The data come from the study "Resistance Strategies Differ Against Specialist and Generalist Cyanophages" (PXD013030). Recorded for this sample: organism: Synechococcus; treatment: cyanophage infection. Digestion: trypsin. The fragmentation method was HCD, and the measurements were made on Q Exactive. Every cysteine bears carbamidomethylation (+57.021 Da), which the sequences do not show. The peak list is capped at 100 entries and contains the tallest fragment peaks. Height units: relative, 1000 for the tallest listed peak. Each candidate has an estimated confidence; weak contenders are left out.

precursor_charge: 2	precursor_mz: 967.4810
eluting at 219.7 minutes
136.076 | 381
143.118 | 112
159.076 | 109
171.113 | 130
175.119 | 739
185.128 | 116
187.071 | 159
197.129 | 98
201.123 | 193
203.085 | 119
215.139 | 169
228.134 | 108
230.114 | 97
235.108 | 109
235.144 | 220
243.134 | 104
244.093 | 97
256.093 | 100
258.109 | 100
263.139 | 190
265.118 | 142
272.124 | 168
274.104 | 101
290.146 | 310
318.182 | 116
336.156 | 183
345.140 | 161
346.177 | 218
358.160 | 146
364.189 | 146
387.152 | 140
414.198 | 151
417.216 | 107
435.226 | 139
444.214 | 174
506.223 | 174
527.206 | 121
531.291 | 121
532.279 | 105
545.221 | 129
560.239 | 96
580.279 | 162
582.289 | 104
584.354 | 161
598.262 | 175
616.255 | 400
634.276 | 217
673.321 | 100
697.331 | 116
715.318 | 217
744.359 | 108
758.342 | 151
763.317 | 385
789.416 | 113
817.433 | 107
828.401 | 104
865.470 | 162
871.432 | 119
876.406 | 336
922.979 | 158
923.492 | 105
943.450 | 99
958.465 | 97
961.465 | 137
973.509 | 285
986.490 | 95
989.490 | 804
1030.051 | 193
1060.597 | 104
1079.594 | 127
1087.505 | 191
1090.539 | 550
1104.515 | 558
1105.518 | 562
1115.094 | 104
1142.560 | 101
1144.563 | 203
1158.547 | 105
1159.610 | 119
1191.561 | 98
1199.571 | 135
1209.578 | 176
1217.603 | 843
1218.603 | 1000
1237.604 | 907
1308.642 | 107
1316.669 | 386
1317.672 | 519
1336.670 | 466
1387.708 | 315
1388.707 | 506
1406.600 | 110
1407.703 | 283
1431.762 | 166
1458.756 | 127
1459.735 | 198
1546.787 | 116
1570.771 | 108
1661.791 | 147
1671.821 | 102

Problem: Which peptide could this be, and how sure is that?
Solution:
1) YVTYAVYLGDASVLEDR	99%

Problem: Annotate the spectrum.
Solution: 136.076 -> Imm-Y; 175.119 -> y1; 235.144 -> a2; 244.093 -> internal GDA; 256.093 -> internal DAS-H2O; 263.139 -> b2; 274.104 -> internal DAS; 290.146 -> y2; 336.156 -> internal TYA; 346.177 -> b3-H2O; 358.160 -> internal LED; 364.189 -> b3; 435.226 -> internal VTYA; 444.214 -> y8-NH3++; 532.279 -> y4; 580.279 -> b5-H2O; 789.416 -> y7; 943.450 -> y9-H2O; 958.465 -> p-H2O++; 961.465 -> y9; 973.509 -> b8; 1237.604 -> y11; 1336.670 -> y12; 1407.703 -> y13; 1570.771 -> y14; 1671.821 -> y15

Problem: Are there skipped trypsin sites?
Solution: It has none.

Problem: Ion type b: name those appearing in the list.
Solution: b2, b3 and b8.

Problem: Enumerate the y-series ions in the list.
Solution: y1, y2, y4, y7, y9, y11, y12, y13, y14 and y15.